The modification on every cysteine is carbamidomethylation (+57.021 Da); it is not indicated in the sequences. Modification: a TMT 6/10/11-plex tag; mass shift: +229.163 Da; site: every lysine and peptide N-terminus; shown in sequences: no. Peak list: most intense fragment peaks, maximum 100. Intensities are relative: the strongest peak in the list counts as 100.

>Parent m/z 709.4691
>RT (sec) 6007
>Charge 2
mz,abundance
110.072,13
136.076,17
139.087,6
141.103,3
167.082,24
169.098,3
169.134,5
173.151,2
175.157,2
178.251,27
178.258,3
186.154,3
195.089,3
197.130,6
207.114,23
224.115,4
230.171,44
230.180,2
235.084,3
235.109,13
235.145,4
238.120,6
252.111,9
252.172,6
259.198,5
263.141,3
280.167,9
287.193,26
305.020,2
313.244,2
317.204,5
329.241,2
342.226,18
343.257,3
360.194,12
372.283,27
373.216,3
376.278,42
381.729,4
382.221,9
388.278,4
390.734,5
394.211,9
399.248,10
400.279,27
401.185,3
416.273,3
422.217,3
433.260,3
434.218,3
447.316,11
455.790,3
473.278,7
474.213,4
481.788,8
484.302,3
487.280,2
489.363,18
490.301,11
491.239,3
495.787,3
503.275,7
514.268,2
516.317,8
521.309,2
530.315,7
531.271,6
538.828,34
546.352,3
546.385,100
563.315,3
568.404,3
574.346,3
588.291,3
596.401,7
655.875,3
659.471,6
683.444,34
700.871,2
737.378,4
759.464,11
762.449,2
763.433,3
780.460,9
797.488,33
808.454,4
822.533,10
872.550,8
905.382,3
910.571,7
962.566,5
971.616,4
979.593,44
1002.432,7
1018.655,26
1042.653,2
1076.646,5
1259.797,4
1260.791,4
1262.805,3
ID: GIPVYIVAK [0.99]
Molecular formula: C63[13C]8H118N12[15N]2O15
Matched intensity: 40%
Cleavages seen: 7 of 8
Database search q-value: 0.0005
Protein: Nucleoside 2-deoxyribosyltransferase (Dhaf_0957, B8FYD1)
Protein positions: 89-97
Species: Desulfitobacterium hafniense
Measured neutral mass: 1416.924 Da
Order not fixed by the main ion series: P3-V4
What each peak is: 376.278 y1, 447.316 y2, 546.385 y3, 659.471 y4, 822.533 y5, 1018.655 y7, 287.193 b1, 400.279 b2, 596.401 b4, 759.464 b5, 872.550 b6, 971.616 b7, 1042.653 b8, 259.198 a1, 372.283 a2, 568.404 a4, 360.194 int. PVY, 473.278 int. IPVY, 136.076 imm(Y), 230.171 intact tag

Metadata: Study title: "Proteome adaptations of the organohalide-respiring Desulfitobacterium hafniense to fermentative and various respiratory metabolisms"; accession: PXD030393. The analysed material came from Desulfitobacterium hafniense DCB-2. Conditions of this sample: strain: DCB-2; material: cells; extract: OFF-Gel peptide fraction; fraction: 12. Digestion of the proteins employed trypsin. How were the spectra acquired? On Orbitrap Fusion Lumos, using HCD.